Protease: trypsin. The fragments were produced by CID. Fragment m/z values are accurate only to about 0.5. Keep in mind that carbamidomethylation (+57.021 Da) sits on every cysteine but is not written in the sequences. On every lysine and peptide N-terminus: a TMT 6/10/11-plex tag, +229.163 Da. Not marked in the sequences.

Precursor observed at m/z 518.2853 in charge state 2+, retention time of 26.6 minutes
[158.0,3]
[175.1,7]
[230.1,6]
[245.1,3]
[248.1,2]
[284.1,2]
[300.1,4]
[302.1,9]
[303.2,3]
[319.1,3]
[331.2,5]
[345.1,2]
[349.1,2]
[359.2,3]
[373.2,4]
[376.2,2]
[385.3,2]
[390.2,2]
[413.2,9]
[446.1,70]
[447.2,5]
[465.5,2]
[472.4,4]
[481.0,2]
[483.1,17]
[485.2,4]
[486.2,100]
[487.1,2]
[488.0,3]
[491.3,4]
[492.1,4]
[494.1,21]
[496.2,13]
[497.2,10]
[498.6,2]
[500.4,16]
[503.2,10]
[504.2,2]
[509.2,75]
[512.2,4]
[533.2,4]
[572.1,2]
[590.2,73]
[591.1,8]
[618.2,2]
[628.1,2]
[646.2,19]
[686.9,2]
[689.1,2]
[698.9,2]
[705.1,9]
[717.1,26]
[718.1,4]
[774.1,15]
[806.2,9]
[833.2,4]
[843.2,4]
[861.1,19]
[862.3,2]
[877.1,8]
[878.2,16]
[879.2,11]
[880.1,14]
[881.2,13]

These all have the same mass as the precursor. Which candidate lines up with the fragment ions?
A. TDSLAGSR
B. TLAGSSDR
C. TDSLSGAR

A, i.e. TDSLAGSR. Per candidate, the matched b and y ions number 13 for A, 5 for B and 11 for C.

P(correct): 99%
Matched peaks:
* 319.1 = y3
* 390.2 = y4
* 503.2 = y5
* 590.2 = y6
* 705.1 = y7
* 331.2 = b1
* 446.1 = b2
* 533.2 = b3
* 646.2 = b4
* 717.1 = b5
* 774.1 = b6
* 861.1 = b7
* 158.0 = y1-17
* 302.1 = y3-17
* 485.2 = y5-18
* 843.2 = b7-18
* 618.2 = a4
* 833.2 = a7
* 509.2 = precursor-18(2+)
* 447.2 = b2+i
* 504.2 = y5+i
* 591.1 = y6+i
* 718.1 = b5+i
* 862.3 = b7+i